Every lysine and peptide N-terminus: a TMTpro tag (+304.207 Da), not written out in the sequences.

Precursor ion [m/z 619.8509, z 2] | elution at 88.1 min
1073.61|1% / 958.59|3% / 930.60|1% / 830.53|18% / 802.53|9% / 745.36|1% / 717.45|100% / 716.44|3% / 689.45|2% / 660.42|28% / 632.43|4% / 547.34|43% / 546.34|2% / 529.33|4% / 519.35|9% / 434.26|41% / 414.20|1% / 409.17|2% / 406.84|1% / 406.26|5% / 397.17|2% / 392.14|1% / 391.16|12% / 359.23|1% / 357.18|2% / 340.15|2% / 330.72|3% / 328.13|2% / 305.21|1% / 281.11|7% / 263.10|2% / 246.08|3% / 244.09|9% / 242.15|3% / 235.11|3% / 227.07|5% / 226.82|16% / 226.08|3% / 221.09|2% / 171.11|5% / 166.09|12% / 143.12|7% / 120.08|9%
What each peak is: 166.09 is y1; 281.11 is y2; 409.17 is y3; 434.26 is b1; 547.34 is b2; 660.42 is b3; 717.45 is b4; 830.53 is b5; 958.59 is b6; 1073.61 is b7; 263.10 is y2-H2O; 391.16 is y3-H2O; 392.14 is y3-NH3; 529.33 is b2-H2O; 406.26 is a1; 519.35 is a2; 632.43 is a3; 689.45 is a4; 802.53 is a5; 930.60 is a6; 143.12 is int. LG-CO; 171.11 is int. LG; 242.15 is int. LQ; 244.09 is int. QD; 357.18 is int. LQD; 414.20 is int. GLQD; 120.08 is imm F; 305.21 is intact tag
Shortlist:
* EILGLQDF (99%)
PTMs: only the fixed ones
Chemical formula: C51[13C]7H92N10[15N]2O17
Precursor error: -0.5 ppm
Matched intensity: 87%
Bond coverage: 7 of 7
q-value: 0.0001
From protein: Uncharacterized protein (Bd1909, Q6MLU5)
Protein positions: 95-102
Organism: Bdellovibrio bacteriovorus
Precursor neutral mass: 1237.687 Da
Stretches of unproven order: none

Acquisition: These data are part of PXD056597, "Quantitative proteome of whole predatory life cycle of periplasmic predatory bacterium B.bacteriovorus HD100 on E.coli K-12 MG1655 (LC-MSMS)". Sampled organism(s): Bdellovibrio bacteriovorus HD100. Experimental condition: strain: HD100 and K-12 MG1655; material: cell pellet; genotype: wild type; medium: Ca/HEPES buffer. Enzymatic digestion was performed using trypsin. Recorded on Orbitrap Fusion Lumos.